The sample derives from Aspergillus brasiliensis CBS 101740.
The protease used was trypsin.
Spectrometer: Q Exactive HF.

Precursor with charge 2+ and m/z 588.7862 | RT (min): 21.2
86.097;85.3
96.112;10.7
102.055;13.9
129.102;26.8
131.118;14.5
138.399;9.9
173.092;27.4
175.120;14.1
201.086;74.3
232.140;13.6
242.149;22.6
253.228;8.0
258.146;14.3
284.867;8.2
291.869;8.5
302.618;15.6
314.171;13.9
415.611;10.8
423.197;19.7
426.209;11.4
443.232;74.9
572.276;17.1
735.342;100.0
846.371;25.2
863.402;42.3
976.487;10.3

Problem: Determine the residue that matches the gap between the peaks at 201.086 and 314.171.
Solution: Gap 113.085: leucine or isoleucine (L/I), residue mass 113.084.

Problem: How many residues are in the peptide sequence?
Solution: Its length is 10 residues.

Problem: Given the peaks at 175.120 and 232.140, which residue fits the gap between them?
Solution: Between the peaks lies a gap of 57.020, matching glycine (G), for which the residue mass is 57.021.

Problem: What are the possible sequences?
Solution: AEIQYEPNGR, 99%

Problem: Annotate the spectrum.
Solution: 86.097 = immonium L/I; 102.055 = immonium E; 173.092 = a2; 175.120 = y1; 201.086 = b2; 232.140 = y2; 242.149 = int. IQ; 314.171 = b3; 423.197 = y7-18^2; 426.209 = y4-17; 443.232 = y4; 572.276 = y5; 735.342 = y6; 846.371 = y7-17; 863.402 = y7; 976.487 = y8

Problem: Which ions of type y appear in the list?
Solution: y1, y2, y4, y5, y6, y7 and y8.

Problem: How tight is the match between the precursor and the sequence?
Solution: Error +0.6 ppm vs. calculated m/z 588.7858.

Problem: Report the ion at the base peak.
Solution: For m/z 735.342, the assignment is y6: the last 6 residues (YEPNGR), charge 1+.